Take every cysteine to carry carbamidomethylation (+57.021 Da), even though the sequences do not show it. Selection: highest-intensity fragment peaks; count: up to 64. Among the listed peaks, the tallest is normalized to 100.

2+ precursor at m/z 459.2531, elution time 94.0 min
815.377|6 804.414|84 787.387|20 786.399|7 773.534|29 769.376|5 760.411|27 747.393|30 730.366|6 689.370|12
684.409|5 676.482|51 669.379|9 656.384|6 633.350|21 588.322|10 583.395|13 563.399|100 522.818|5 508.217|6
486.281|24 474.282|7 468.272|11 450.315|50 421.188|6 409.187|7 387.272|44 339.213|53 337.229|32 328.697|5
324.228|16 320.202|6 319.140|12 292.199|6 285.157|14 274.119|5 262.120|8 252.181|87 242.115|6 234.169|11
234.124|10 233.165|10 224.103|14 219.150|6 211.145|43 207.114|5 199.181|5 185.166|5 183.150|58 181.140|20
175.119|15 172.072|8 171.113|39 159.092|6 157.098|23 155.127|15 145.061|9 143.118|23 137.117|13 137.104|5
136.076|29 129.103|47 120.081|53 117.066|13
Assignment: LGNFFSPK[Label:13C(6)15N(2)]
Confidence in the match: 0.99
PTMs: a heavy SILAC label on K8
Chemical formula: C38[13C]6H64N8[15N]2O11
Monoisotopic mass: 916.4898 Da
Mass error: +2.0 ppm
Explained intensity: 40%
Cleavages seen: 7 of 7
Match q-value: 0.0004
Source protein: Ras GTPase-activating-like protein IQGAP1 (IQGAP1, P46940)
Residues: 81-88
Precursor neutral mass: 916.492 Da
Residues whose order the peaks leave open: none
Labelled peaks:
815.377|6(?) 804.414|84(y7) 787.387|20(y7-NH3) 786.399|7(y7-H2O) 773.534|29(?) 769.376|5(?) 760.411|27(?) 747.393|30(y6) 730.366|6(y6-NH3) 689.370|12(?)
684.409|5(?) 676.482|51(?) 669.379|9(?) 656.384|6(?) 633.350|21(y5) 588.322|10(?) 583.395|13(?) 563.399|100(?) 522.818|5(?) 508.217|6(?)
486.281|24(y4) 474.282|7(?) 468.272|11(y4-H2O) 450.315|50(?) 421.188|6(?) 409.187|7(internal NFF) 387.272|44(?) 339.213|53(y3) 337.229|32(?) 328.697|5(?)
324.228|16(?) 320.202|6(?) 319.140|12(internal GNF) 292.199|6(?) 285.157|14(b3) 274.119|5(?) 262.120|8(?) 252.181|87(y2) 242.115|6(?) 234.169|11(y2-H2O)
234.124|10(?) 233.165|10(?) 224.103|14(?) 219.150|6(?) 211.145|43(?) 207.114|5(?) 199.181|5(?) 185.166|5(?) 183.150|58(?) 181.140|20(?)
175.119|15(?) 172.072|8(?) 171.113|39(b2) 159.092|6(?) 157.098|23(?) 155.127|15(y1) 145.061|9(?) 143.118|23(a2) 137.117|13(y1-H2O) 137.104|5(?)
136.076|29(?) 129.103|47(?) 120.081|53(Imm-F) 117.066|13(?)

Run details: Taxon: Homo sapiens. The sample: strain: MKN-45; material: cells; health: stomach cancer; fraction: fraction 7. The peptides come from proteins digested with trypsin. Mass spectrometer Q Exactive, fragmentation HCD.